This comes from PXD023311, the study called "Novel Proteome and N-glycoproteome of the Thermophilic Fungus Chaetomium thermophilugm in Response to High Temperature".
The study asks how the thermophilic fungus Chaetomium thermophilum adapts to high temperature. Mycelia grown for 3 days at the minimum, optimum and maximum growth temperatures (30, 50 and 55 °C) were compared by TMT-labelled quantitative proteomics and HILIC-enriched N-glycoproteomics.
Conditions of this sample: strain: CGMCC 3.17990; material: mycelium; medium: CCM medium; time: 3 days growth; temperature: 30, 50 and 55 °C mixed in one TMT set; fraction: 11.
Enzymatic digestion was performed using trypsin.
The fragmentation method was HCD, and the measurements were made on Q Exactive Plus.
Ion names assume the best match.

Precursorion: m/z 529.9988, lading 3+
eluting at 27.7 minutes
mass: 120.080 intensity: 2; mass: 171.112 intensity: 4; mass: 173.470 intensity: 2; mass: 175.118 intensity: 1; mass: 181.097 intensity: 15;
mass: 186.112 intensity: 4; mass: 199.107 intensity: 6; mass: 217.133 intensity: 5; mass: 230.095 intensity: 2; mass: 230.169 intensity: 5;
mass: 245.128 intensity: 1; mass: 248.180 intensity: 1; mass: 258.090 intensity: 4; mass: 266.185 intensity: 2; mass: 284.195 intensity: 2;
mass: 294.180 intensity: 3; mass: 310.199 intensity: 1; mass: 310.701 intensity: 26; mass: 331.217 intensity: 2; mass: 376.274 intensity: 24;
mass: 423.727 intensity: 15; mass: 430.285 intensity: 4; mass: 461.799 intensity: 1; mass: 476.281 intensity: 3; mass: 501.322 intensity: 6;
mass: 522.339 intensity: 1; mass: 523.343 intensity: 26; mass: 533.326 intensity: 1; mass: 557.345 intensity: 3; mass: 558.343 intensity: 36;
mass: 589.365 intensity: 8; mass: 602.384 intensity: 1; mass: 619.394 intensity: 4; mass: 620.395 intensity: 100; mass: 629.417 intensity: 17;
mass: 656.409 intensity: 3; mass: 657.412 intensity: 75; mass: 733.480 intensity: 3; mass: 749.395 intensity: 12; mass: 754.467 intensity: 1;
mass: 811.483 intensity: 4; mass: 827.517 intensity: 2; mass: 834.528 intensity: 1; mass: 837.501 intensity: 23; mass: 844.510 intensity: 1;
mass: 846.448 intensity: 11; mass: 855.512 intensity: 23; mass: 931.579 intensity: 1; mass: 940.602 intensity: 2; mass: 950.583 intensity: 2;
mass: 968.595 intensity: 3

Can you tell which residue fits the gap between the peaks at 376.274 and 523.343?
Subtraction gives 147.069, which matches the residue mass of phenylalanine (F) (147.068).

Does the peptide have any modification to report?
Yes, report a TMT 6/10/11-plex tag on the N-terminus and a TMT 6/10/11-plex tag on K11.

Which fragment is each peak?
y3 620.40, b5 657.41, b4 558.34, y2 523.34, y3²⁺ 310.70, y1 376.27, b7-H2O 837.50, b7 855.51, a5 629.42, int PT-H2O 181.10, int PT 199.11, b3 501.32, whole tag 230.17, int PF-CO 217.13, b2 430.29, int VA 171.11, b8 968.60, y4 733.48, b1 331.22, a7 827.52, a8 940.60, b8-H2O 950.58, Imm-F 120.08, y3-H2O 602.38, int PF 245.13, y5 834.53, b6 754.47, y6 931.58

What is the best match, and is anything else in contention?
[+229.1629]-TVAGVPTIPFK[+229.1629]
Chance of being right: 99%

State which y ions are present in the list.
y1, y2, y3, y4, y5 and y6.